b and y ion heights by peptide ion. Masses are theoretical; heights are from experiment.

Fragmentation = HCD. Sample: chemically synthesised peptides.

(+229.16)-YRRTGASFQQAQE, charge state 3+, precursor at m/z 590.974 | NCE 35
148.060; 21 [y1]
276.119; 10 [y2]
347.156; 2 [y3]
353.222; 1 [b3 2+]
467.775; 2 [b6 2+]
511.291; 3 [b7 2+]
549.335; 1 [b2]
584.825; 20 [b8 2+]
648.854; 90 [b9 2+]
712.883; 100 [b10 2+]
748.402; 56 [b11 2+]
812.431; 18 [b12 2+]

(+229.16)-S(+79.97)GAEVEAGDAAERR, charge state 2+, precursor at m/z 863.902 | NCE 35
175.119; 100 [y1]
331.220; 21 [y2]
397.169; 8 [b1]
423.215; 2 [y8 2+]
460.263; 1 [y3]
525.227; 3 [b3]
531.300; 2 [y4]
537.270; 2 [y10 2+]
602.337; 49 [y5]
654.270; 6 [b4]
665.821; 9 [y13 2+]
717.364; 1 [y6]
753.338; 3 [b5]
845.422; 11 [y8]
882.381; 4 [b6]
974.465; 3 [y9]
1073.533; 3 [y10]
1125.466; 5 [b9]
1202.576; 1 [y11]
1330.635; 3 [y13]

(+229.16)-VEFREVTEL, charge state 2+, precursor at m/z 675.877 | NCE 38
132.102; 13 [y1]
261.145; 7 [y2]
329.239; 50 [b1]
362.192; 9 [y3]
381.229; 42 [b4 2+]
445.750; 37 [b5 2+]
458.281; 75 [b2]
495.285; 15 [b6 2+]
545.808; 25 [b7 2+]
590.303; 2 [y5]
605.350; 27 [b3]
610.330; 100 [b8 2+]
746.404; 6 [y6]
890.493; 4 [b5]
893.473; 52 [y7]
989.562; 3 [b6]
1022.515; 30 [y8]
1219.652; 3 [b8]

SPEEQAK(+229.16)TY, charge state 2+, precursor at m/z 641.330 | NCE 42
182.081; 12 [y1]
185.092; 83 [b2]
283.129; 6 [y2]
314.135; 48 [b3]
443.177; 21 [b4]
640.387; 83 [y3]
711.424; 100 [y4]
839.482; 56 [y5]
968.525; 50 [y6]
1097.568; 36 [y7]

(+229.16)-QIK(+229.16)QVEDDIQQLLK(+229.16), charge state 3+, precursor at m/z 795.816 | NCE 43
358.229; 45 [b1]
376.276; 73 [y1]
414.789; 17 [b3 2+]
471.313; 14 [b2]
478.818; 34 [b4 2+]
486.326; 2 [y6 2+]
489.360; 54 [y2]
528.352; 13 [b5 2+]
592.874; 13 [b6 2+]
602.444; 26 [y3]
650.387; 26 [b7 2+]
707.901; 100 [b8 2+]
730.502; 13 [y4]
764.443; 11 [b9 2+]
858.561; 7 [y5]
892.501; 3 [b11 2+]
956.629; 4 [b4]
971.645; 4 [y6]
1055.698; 2 [b5]
1086.672; 3 [y7]
1184.740; 2 [b6]
1299.767; 1 [b7]
1330.742; 1 [y9]
1414.794; 5 [b8]

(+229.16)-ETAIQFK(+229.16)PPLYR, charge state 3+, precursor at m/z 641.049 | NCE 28
175.119; 29 [y1]
323.190; 2 [y5 2+]
338.182; 2 [y2]
359.213; 9 [b1]
460.260; 3 [b2]
501.819; 4 [y6 2+]
531.298; 10 [b3]
548.319; 2 [y4]
575.353; 6 [y7 2+]
638.887; 100 [b7 2+]
639.382; 64 [y8 2+]
644.382; 8 [b4]
645.372; 32 [y5]
687.413; 3 [b8 2+]
695.924; 3 [y9 2+]
731.443; 4 [y10 2+]
772.440; 5 [b5]
781.966; 10 [y11 2+]
792.482; 8 [b10 2+]
874.013; 15 [b11 2+]
919.509; 1 [b6]
1002.630; 1 [y6]
1149.698; 2 [y7]
1277.757; 1 [y8]

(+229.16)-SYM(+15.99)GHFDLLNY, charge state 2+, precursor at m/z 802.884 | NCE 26
296.124; 6 [y2]
409.208; 2 [y3]
411.194; 9 [b5 2+]
480.266; 2 [b2]
484.729; 7 [b6 2+]
542.242; 97 [b7 2+]
598.784; 100 [b8 2+]
627.301; 2 [b3]
655.326; 45 [b9 2+]
684.322; 3 [b4]
712.348; 45 [b10 2+]
784.388; 1 [y6]
821.381; 11 [b5]
968.450; 5 [b6]
978.468; 1 [y8]
1083.477; 7 [b7]
1196.561; 6 [b8]
1309.645; 5 [b9]

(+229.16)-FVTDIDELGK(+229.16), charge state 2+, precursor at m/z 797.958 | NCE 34
376.276; 28 [y1]
377.239; 79 [b1]
433.297; 55 [y2]
476.307; 60 [b2]
546.381; 36 [y3]
577.355; 20 [b3]
675.424; 75 [y4]
692.382; 100 [b4]
790.451; 43 [y5]
805.466; 21 [b5]
903.535; 56 [y6]
920.493; 52 [b6]
1018.562; 19 [y7]
1049.535; 27 [b7]
1119.609; 43 [y8]
1162.619; 15 [b8]
1218.678; 30 [y9]
1219.641; 20 [b9]